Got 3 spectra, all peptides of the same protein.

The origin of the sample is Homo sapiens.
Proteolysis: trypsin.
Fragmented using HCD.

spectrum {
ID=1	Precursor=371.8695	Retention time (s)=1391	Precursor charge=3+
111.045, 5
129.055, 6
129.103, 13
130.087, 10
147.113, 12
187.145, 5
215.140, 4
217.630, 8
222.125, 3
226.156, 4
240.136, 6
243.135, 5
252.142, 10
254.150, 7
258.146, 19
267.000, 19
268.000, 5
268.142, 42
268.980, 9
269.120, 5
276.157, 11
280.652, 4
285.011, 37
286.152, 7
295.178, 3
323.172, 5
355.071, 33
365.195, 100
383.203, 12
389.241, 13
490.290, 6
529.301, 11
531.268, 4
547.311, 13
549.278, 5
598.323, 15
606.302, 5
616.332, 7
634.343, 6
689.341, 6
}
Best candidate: ERPPSGTLEK (confidence 99%)
Labelled peaks: y1-H2O (129.103) | y1-NH3 (130.087) | y1 (147.113) | int TL-CO (187.145) | int TL (215.140) | int LE (243.135) | y2-H2O (258.146) | b2-H2O (268.142) | y2 (276.157) | b2 (286.152) | b3-H2O (365.195) | b3 (383.203) | y3 (389.241) | y4 (490.290) | y5-H2O (529.301) | y5 (547.311) | b5-H2O (549.278) | b6-H2O (606.302) | y6-H2O (616.332) | y6 (634.343)

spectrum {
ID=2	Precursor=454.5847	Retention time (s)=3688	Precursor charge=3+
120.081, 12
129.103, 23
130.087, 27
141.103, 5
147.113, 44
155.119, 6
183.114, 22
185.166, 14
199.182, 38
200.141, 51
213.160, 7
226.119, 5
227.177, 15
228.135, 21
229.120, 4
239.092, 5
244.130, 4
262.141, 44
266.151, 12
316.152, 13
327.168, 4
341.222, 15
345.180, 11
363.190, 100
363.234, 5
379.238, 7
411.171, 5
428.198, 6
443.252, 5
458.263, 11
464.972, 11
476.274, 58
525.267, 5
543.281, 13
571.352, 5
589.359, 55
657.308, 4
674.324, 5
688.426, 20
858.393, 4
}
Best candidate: NLLDSMVLITDK (confidence 99%)
Labelled peaks: y1-H2O (129.103) | y1-NH3 (130.087) | y1 (147.113) | int VL-CO (185.166) | int LL-CO (199.182) | a2 (200.141) | int VL (213.160) | int LL (227.177) | b2 (228.135) | int LD (229.120) | y2-H2O (244.130) | y2 (262.141) | int LDS (316.152) | b3 (341.222) | y3-H2O (345.180) | y3 (363.190) | int LITD (443.252) | y4-H2O (458.263) | y4 (476.274) | b5-H2O (525.267) | b5 (543.281) | y5-H2O (571.352) | y5 (589.359) | b6 (674.324) | y6 (688.426)

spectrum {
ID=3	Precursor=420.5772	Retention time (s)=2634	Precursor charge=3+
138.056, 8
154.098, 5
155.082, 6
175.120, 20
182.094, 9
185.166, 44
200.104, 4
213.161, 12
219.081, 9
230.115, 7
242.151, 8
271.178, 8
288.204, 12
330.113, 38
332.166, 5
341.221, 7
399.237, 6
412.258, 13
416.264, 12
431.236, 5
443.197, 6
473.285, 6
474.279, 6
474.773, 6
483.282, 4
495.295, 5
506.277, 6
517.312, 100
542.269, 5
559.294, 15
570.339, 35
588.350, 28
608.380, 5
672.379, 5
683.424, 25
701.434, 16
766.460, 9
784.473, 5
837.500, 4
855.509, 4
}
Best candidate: VLQAM(+15.99)LATQLR (confidence 99%)
Labelled peaks: y1 (175.120) | a2 (185.166) | int QA (200.104) | b2 (213.161) | int AM(+15.99) (219.081) | int TQ (230.115) | int LQ (242.151) | y2-NH3 (271.178) | y2 (288.204) | int AM(+15.99)L (332.166) | b3 (341.221) | y3-NH3 (399.237) | b4 (412.258) | y3 (416.264) | b5-CH4SO (495.295) | y4 (517.312) | b5-NH3 (542.269) | b5 (559.294) | y5-H2O (570.339) | y5 (588.350) | b6-CH4SO (608.380) | b6 (672.379) | y6-H2O (683.424) | y6 (701.434) | y7-CH4SO (784.473) | y8-CH4SO (855.509)

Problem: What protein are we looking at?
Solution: Glypican-1 (GPC1, P35052).

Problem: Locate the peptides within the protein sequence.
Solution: VLQAMLATQLR (95-105), NLLDSMVLITDK (292-303), ERPPSGTLEK (368-377).

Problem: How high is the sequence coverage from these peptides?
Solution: Coverage by residue: 33 of 558 (6%).